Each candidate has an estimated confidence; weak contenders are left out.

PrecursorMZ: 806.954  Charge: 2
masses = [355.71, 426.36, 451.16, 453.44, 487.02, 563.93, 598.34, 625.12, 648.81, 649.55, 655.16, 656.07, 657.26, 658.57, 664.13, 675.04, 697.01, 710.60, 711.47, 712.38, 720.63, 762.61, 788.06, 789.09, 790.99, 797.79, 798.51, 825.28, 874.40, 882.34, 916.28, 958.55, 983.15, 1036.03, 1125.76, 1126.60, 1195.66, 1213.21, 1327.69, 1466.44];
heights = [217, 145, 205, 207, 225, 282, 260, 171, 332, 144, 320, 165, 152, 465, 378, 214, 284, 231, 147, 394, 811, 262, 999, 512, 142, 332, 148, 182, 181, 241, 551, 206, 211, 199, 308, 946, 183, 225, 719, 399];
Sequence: TAINSPIQGTAADIIK
Confidence: confident, 99%
Next best: none close
Mods: none; Calculated monoisotopic mass: 1611.8832 Da; Explained intensity: 58%; From protein: DNA polymerase I (polA, A0A2T5IQV1); Location: 797-812; Order not shown by the fragments: T1-A2, N4-S5, P6-I7, A11-I15
Ions assigned:
b5	487.02
y11++	563.93
y12-H2O++	598.34
y13++	664.13
b7	697.01
y14++	720.63
y8	788.06
y8 isotope	789.09
p-H2O++	797.79
b8	825.28
b9	882.34
y9	916.28
b10	983.15
y11	1126.60
y13	1327.69
b15	1466.44

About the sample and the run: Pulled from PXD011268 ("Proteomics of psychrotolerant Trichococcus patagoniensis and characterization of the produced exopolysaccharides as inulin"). Taxonomy: Trichococcus patagoniensis. The sample: strain: DSM 18806T; material: cells; treatment: growth at 30 °C; extract: French press lysate, in-gel tryptic digest; fraction: gel slice d. Protein digestion was performed with trypsin. Instrument = LTQ Orbitrap; fragmentation = CID. MS2 resolution: low (0.5 m/z tolerance).